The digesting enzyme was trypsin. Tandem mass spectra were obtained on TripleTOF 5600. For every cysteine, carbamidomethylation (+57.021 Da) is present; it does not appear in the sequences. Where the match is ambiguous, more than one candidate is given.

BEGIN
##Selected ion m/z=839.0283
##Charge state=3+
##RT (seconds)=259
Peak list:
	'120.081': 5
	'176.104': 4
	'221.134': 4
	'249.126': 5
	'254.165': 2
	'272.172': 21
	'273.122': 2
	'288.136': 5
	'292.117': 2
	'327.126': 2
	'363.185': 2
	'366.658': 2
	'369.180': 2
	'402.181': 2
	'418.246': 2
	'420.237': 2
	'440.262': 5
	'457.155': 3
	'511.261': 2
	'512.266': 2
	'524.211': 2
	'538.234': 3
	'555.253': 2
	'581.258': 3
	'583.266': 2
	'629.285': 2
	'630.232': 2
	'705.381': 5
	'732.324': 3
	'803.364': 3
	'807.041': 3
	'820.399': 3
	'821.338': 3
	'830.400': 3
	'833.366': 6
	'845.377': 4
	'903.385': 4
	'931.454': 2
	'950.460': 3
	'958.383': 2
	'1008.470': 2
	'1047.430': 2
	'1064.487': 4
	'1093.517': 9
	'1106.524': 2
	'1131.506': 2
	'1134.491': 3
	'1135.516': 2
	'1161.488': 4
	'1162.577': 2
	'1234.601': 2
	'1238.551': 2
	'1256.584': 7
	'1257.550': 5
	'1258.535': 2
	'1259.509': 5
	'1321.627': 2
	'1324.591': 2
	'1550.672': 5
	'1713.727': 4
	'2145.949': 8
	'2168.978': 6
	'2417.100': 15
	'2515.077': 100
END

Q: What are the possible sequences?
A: FTGNYQRPEYPDEDAGHVS(ph)PR
Estimated confidence: 99%

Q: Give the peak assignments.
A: 120.08: imm(F), 249.13: b2, 272.17: y2, 273.12: int. TGN, 288.14: b3-H2O, 366.66: y6^2, 402.18: y7^2, 440.26: y4-H3PO4, 457.16: int. PDED, 511.26: int. QRPE, 524.21: y9^2, 538.23: y4, 581.26: y11-H3PO4^2, 705.38: y7-H3PO4, 732.32: y6, 803.36: y7, 820.40: y8-H3PO4, 833.37: precursor-NH3^3, 958.38: y16-NH3^2, 1047.43: y9, 1064.49: y10-H3PO4, 1093.52: b9, 1135.52: y20-H3PO4^2, 1238.55: b10-H2O, 1256.58: b10, 1259.51: y11, 1324.59: y12-H3PO4, 1550.67: y14-H3PO4, 2145.95: b19-H3PO4, 2168.98: y19-H3PO4, 2515.08: precursor

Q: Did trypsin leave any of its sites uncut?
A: None were missed.